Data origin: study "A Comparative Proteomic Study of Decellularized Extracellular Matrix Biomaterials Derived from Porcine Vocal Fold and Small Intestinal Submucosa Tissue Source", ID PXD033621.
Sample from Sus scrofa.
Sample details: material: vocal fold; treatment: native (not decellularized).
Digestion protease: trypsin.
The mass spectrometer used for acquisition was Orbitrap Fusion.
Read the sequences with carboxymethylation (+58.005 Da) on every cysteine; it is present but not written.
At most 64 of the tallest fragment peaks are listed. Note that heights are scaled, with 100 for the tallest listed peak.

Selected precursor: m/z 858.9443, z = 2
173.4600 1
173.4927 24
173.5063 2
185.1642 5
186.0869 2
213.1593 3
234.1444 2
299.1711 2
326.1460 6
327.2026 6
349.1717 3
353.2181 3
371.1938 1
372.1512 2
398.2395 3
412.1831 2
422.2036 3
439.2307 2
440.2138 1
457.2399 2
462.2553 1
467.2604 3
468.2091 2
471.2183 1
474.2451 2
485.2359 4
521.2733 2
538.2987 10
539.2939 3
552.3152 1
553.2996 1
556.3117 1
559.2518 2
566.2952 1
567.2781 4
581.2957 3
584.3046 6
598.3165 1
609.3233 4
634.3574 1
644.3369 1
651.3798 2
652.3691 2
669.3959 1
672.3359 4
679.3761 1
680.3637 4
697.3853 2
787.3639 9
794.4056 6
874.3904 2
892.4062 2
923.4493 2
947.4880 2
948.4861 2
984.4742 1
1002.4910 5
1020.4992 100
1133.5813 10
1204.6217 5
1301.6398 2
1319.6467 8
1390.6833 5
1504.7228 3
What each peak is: y2 234.1444, y3 349.1717, y4 462.2553, y5 609.3233, y7 794.4056, y8 923.4493, y9 1020.4992, y10 1133.5813, y11 1204.6217, y12 1319.6467, y13 1390.6833, y14 1504.7228, b2 213.1593, b3 327.2026, b4 398.2395, b6 584.3046, b7 697.3853, y9-H2O 1002.4910, y12-H2O 1301.6398, b6-H2O 566.2952, b6-NH3 567.2781, b7-H2O 679.3761, b7-NH3 680.3637, a2 185.1642, a6 556.3117, a7 669.3959, NA internal 186.0869, LNA internal 299.1711, AS(+27.99)AI internal 371.1938, NAS(+27.99)A internal 372.1512, PEGQ internal 412.1831, PEGQF internal 559.2518, PEGQFI internal 672.3359
Suggested sequence: VLNAS(+27.99)AIPEGQFIDSK
ID confidence: 90%
Other possibilities: -
Chemical formula: C76H121N19O26
Calculated mass: 1715.8730 Da
Explained intensity: 67%
Bond coverage: 12 of 15
Observed mass: 1715.874 Da